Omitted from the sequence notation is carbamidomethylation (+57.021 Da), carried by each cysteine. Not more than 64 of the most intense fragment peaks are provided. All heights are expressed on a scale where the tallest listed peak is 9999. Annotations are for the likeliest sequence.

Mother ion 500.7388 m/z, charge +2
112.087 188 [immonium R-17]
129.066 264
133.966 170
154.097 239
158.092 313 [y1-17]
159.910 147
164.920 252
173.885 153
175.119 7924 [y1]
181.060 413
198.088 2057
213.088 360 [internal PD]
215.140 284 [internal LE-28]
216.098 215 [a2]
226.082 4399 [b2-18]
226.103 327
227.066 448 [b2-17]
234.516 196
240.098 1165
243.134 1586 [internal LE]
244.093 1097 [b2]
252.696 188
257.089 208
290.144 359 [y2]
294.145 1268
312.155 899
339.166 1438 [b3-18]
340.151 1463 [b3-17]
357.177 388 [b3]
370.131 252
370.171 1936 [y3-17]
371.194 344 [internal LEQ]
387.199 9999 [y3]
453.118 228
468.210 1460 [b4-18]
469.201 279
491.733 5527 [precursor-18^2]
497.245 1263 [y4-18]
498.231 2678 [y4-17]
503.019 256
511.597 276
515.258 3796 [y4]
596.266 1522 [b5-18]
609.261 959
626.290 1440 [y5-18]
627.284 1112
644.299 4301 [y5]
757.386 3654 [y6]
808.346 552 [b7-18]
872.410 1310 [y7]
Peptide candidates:
1) QDLEQPDR, 0.99
Modified residues: none
Formula: C40H65N13O17
Mass error: +0.9 ppm
Explained intensity: 84%
Cleavages seen: 7 of 7
From protein: Retinoic acid receptor alpha (RARA, P10276)
Residues: 340-347
Neutral mass: 999.463 Da
Order not fixed by the main ion series: none

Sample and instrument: The sample comes from Homo sapiens. Cleavage enzyme: trypsin. The experiment used HCD for fragmentation.